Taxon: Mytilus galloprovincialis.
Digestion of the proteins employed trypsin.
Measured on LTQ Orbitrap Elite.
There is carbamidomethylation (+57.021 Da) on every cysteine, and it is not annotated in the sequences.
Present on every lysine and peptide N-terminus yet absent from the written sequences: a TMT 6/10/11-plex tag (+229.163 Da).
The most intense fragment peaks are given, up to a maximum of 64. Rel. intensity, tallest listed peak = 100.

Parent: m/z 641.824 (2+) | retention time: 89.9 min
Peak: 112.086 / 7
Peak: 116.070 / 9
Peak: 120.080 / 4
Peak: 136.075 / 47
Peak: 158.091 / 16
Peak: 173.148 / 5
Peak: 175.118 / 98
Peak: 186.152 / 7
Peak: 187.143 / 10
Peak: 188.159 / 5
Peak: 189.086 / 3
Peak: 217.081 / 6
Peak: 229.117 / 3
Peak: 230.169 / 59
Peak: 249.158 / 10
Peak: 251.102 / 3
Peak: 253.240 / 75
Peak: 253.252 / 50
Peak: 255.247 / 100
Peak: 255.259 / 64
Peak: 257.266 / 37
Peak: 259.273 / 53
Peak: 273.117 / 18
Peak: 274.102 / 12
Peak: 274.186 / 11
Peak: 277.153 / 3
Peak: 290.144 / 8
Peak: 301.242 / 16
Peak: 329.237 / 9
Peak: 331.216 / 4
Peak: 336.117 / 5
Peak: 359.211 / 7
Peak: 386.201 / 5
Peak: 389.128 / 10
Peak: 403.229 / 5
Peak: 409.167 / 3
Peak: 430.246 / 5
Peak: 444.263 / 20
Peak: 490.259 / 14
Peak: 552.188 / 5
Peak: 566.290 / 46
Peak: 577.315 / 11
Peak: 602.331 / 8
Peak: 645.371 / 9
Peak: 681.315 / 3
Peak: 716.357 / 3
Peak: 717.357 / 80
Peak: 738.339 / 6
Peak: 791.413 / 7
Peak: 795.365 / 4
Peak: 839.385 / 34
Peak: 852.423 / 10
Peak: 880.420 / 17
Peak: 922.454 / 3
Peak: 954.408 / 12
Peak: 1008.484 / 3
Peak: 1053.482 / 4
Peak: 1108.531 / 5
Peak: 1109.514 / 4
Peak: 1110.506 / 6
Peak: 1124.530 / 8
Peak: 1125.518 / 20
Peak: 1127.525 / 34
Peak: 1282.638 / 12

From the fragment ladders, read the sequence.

Precursor m/z 641.824 at 2+ works out to 1281.633 Da neutral mass.

y-ion series, C-terminus onward, starting at 19.018 (water plus a proton):
y1 175.118: +156.100 = R
y2 290.144: +115.026 = D
y3 403.229: +113.085 = L/I
y4 566.290: +163.061 = Y
y5 681.315: +115.025 = D
y6 738.339: +57.024 = G
y7 839.385: +101.046 = T
y8 954.408: +115.023 = D
Delta mass, final y ion to intact peptide (MH+): 328.23 = V with the terminal +229.16

b ions, from the N-terminus, starting at a proton (1.007):
b1 329.237: +328.230 = V with the terminal +229.16
b2 444.263: +115.026 = D
b4 602.331: +158.068 = a gap that may be A + S, or G + T (this step gives no order)
b5 717.357: +115.026 = D
b6 880.420: +163.063 = Y
b8 1108.531: +228.111 = a gap that may be D + L/I, or E + V, or M + P (this step gives no order)
MH+ less water exceeds the last b ion by 156.10, corresponding to R

The matched sequence, VDTGDYIDR, has a theoretical mass of 1281.640 Da. The mass differences alone cannot distinguish L from I.

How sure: 0.99
Fragment assignments: 112.09 (imm(R-NH3)), 136.08 (imm(Y)), 158.09 (y1-NH3), 175.12 (y1), 230.17 (intact tag), 273.12 (y2-NH3), 274.10 (int DTG), 290.14 (y2), 301.24 (a1), 329.24 (b1), 336.12 (int GDY), 386.20 (y3-NH3), 389.13 (int DTGD), 403.23 (y3), 444.26 (b2), 566.29 (y4), 602.33 (b4), 681.32 (y5), 717.36 (b5), 738.34 (y6), 839.39 (y7), 852.42 (a6), 880.42 (b6), 954.41 (y8), 1108.53 (b8), 1282.64 (parent)